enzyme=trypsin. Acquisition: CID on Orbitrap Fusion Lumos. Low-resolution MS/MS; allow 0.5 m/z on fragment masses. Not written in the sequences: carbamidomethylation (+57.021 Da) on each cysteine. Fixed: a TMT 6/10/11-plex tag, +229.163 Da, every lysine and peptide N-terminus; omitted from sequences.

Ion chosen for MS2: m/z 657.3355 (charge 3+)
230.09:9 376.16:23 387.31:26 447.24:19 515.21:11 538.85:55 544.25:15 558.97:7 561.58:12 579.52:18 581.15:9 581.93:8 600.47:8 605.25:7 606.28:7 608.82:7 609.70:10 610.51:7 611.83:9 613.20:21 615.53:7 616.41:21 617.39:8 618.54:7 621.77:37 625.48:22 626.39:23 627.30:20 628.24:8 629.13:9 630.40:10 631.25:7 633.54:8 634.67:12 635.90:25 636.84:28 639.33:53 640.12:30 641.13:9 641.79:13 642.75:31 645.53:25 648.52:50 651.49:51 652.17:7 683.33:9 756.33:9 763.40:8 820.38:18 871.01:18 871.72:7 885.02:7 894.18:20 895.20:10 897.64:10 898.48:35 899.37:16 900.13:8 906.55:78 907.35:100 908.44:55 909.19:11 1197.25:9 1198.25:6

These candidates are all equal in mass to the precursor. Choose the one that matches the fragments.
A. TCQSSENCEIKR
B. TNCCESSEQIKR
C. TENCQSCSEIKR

B - TNCCESSEQIKR. b and y ions with a match: 4 for A, 10 for B and 6 for C.

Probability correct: 99%
Labelled peaks:
387.31  y4++
538.85  y7++
605.25  b3+
645.53  y3+
651.49  precursor-H2O+++
683.33  y9++
763.40  y10++
820.38  y11++
894.18  b5+
895.20  b5+ 13C
898.48  b11++